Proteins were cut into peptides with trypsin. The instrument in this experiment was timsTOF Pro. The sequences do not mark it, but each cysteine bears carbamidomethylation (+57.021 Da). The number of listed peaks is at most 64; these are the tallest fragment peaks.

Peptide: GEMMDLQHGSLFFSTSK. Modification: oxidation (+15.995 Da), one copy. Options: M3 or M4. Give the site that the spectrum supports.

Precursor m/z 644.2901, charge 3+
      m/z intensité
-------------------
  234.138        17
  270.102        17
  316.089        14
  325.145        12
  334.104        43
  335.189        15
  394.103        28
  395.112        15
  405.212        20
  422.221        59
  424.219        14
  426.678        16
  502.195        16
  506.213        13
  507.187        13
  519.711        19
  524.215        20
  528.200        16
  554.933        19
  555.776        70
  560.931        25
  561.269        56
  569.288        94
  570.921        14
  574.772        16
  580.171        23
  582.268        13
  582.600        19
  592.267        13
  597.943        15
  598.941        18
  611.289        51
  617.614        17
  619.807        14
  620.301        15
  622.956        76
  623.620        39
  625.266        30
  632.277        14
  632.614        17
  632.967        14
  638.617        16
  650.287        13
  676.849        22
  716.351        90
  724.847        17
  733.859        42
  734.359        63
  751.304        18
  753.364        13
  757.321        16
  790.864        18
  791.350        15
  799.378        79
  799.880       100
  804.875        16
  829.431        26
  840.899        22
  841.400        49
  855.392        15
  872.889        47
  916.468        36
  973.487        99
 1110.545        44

The site is M3, that is, GEM[Oxidation]MDLQHGSLFFSTSK. M3 accounts for b3+ at 334.104 and y14++ at 799.378, which M4 cannot do.

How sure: 99%
Matched peaks: b3-H2O+ = 316.089 | b3+ = 334.104 | y3+ = 335.189 | int(M[Oxidation]MD) = 394.103 | int(GSLF) = 405.212 | y4+ = 422.221 | int(M[Oxidation]MDL) = 507.187 | y10++ = 555.776 | y5+ = 569.288 | b5+ = 580.171 | y15+++ = 582.268 | y15+++ M+1 = 582.600 | y11-NH3++ = 611.289 | y11++ = 619.807 | parent-CH4SO+++ = 622.956 | parent-NH3+++ = 638.617 | y6+ = 716.351 | y13-H2O++ = 724.847 | y13++ = 733.859 | y13++ M+1 = 734.359 | y14-NH3++ = 790.864 | y14++ = 799.378 | y14++ M+1 = 799.880 | y7+ = 829.431 | y15-CH4SO++ = 840.899 | y15++ = 872.889 | y8+ = 916.468 | y9+ = 973.487 | y10+ = 1110.545